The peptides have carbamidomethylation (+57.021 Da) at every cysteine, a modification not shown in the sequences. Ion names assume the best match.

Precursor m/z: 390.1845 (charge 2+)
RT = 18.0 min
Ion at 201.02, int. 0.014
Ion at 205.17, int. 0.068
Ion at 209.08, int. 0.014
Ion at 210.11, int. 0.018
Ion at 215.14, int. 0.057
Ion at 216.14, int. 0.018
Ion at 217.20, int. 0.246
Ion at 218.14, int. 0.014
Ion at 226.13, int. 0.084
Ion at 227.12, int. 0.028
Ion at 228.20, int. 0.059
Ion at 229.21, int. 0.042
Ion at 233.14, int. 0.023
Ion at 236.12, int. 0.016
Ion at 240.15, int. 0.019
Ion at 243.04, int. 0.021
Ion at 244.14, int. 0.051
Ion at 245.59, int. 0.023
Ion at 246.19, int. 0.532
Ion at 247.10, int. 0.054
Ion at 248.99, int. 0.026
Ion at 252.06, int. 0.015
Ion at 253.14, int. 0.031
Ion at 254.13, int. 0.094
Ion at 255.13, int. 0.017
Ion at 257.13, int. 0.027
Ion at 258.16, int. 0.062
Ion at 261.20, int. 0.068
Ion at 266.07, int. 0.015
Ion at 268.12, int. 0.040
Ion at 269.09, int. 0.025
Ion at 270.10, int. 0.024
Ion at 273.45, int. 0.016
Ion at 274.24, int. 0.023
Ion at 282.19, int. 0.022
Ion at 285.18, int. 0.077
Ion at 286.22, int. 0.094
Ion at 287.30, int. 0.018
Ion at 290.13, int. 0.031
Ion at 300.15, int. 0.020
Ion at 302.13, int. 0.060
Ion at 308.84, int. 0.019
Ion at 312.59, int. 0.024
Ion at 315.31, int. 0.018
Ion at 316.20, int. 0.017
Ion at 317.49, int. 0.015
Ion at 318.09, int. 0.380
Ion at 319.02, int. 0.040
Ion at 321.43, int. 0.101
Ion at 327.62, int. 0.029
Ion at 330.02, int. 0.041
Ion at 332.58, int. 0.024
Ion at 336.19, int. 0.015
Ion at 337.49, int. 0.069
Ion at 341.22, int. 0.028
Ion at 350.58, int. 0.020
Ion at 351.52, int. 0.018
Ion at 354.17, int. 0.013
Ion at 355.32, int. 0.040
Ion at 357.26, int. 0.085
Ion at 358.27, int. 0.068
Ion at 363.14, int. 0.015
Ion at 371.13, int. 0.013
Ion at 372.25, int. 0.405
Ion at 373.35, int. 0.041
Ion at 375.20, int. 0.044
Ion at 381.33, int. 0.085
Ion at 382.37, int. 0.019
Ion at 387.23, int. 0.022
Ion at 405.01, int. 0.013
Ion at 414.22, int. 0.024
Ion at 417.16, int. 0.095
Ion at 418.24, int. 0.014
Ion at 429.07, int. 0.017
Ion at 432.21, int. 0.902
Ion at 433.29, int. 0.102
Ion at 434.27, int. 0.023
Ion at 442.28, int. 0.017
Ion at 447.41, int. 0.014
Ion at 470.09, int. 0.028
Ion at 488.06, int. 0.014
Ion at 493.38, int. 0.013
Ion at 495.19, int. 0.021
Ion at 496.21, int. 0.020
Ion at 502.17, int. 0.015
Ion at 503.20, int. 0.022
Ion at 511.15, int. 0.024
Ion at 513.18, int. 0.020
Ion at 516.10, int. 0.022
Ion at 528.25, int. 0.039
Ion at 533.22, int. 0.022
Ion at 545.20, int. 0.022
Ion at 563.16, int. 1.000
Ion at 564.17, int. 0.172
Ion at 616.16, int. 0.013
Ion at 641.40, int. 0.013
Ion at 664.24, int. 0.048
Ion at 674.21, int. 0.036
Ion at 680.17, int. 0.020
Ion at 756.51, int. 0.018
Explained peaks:
y5	563.16
y4	432.21
y2	246.19
b2	217.20
y5 isotope	564.17
y4 isotope	433.29
parent-H2O^2+	381.33
y3-H2O	357.26
y2-H2O	228.20
y6	664.24
y3	375.20
b3-H2O	330.02
y4-H2O	414.22
b5-H2O	516.10
Candidate: DTMGEVK
Probability correct: 95%
Elemental formula: C31H54N8O13S | Mass error: +1.7 ppm | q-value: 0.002 | Protein match: Fumarate hydratase class II (fumC, P07343) | Position in protein: 8-14 | Species: Bacillus subtilis | Order taken from the database: V6-K7

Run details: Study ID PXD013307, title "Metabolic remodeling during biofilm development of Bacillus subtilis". Derived from Bacillus subtilis subsp. subtilis NCIB 3610 = ATCC 6051 = DSM 10. Sample conditions: strain: NCIB 3610; material: pellicle biofilm cells; time: 32 h. For digestion, trypsin was used. Fragmented using HCD. MS2 resolution: low (0.5 m/z tolerance).